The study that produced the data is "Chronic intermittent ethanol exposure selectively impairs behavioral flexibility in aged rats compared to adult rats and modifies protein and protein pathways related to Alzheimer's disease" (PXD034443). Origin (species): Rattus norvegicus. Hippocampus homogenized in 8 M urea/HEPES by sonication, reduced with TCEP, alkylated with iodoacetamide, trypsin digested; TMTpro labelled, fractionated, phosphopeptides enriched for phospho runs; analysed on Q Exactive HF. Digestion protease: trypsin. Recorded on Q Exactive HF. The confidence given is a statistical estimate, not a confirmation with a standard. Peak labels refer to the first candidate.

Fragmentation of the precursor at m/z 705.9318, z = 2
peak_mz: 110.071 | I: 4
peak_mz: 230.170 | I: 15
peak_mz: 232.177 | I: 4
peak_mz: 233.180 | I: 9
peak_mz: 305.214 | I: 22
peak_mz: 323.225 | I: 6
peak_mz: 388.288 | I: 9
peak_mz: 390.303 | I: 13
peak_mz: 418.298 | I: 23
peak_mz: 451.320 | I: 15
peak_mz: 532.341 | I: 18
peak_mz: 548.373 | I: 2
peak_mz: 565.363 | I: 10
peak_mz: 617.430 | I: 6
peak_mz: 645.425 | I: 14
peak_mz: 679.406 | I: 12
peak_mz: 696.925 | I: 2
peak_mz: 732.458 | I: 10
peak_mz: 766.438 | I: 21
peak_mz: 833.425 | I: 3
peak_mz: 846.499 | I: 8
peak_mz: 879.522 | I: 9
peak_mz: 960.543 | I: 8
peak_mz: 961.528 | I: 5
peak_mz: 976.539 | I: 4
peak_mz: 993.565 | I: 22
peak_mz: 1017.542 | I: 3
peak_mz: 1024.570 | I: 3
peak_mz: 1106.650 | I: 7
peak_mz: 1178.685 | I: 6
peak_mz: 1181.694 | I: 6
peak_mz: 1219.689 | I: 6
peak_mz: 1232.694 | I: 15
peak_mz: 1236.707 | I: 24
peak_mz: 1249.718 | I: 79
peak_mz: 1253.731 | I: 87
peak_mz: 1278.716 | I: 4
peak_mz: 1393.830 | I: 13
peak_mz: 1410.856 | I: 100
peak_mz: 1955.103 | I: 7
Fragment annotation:
tag ion: 305.214
a(1): 390.303
b(1): 418.298
y(1): 451.320
b(2): 532.341
y(2): 565.363
a(3): 617.430
b(3): 645.425
y(3): 679.406
p-18^2+: 696.925
b(4): 732.458
y(4): 766.438
b(5): 846.499
y(5): 879.522
b(6): 960.543
y(6)-17: 976.539
y(6): 993.565
p: 1410.856
Match: [+304.2071]-INLSNNK[+304.2071] (99%)
Theoretical neutral mass: 1409.8488 Da
Precursor mass error: +0.2 ppm
Matched intensity: 50%
Bond coverage: 6 of 6
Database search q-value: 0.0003
Observed mass: 1409.849 Da